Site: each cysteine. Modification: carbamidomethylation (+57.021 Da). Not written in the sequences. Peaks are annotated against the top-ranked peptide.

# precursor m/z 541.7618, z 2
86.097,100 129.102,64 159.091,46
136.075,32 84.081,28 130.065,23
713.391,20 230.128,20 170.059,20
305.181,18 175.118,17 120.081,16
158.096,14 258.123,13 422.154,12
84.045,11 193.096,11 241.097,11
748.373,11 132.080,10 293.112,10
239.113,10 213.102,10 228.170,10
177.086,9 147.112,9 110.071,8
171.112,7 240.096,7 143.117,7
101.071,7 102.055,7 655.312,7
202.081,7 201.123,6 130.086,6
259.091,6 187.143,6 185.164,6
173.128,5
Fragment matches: y(2) = 177.086, y(3) = 305.181, b(2) = 258.123, a(2) = 230.128, internal YEE = 422.154, imm(E-H2O) = 84.045, imm(K-NH3) = 84.081, imm(E) = 102.055, imm(Y) = 136.075, imm(W) = 159.091
Putative peptide: WAYEEVKSA
Confidence: 90%
Formula: C50H71N11O16
Precursor mass error: +0.9 ppm
Share of listed intensity explained: 30%
Neutral mass: 1081.509 Da

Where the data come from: This one is from Phaeodactylum tricornutum. Experimental condition: material: cells. For digestion, trypsin was used. Instrument: Q Exactive Plus.